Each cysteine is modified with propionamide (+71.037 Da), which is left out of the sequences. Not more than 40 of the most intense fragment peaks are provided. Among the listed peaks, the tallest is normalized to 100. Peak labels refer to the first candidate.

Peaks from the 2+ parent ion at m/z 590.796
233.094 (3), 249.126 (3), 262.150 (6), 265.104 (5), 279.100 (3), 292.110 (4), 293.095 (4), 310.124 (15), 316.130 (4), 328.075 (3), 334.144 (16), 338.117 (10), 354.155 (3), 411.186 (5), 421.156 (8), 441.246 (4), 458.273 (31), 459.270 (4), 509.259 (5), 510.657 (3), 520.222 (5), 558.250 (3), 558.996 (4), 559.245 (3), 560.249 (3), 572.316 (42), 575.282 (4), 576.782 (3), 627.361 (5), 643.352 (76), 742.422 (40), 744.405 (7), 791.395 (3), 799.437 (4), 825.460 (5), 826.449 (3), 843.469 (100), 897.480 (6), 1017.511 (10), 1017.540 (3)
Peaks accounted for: 262.150 [y2 +SR], 458.273 [y4 +PV], 572.316 [y5 +N], 643.352 [y6 +A], 742.422 [y7 +V], 843.469 [y8 +T], 1017.511 [y9 +C], 509.259 [y9^2], 338.117 [b2 +YC], 441.246 [y4-NH3], 825.460 [y8-H2O], 826.449 [y8-NH3], 421.156 [b3-H2O], 520.222 [b4-H2O], 310.124 [a2]
Peptide matches:
#1 YCTVANPVSR [99%]
PTMs: only the fixed ones | Theoretical neutral mass: 1179.5706 Da | Explained intensity: 77% | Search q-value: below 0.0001 | From protein: Major vault protein (MVP, Q14764) | Location: 58-67 | Specificity: one end was not made by the enzyme | Residues whose order the peaks leave open: P7-V8, S9-R10

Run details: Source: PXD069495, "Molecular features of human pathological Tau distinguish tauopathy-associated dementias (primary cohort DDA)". The specimen is from Homo sapiens. Experimental condition: material: cerebral cortex; clinical group: Alzheimer disease; extract: sarkosyl-insoluble fraction. Proteolysis: trypsin. Note that the instrument was timsTOF Pro.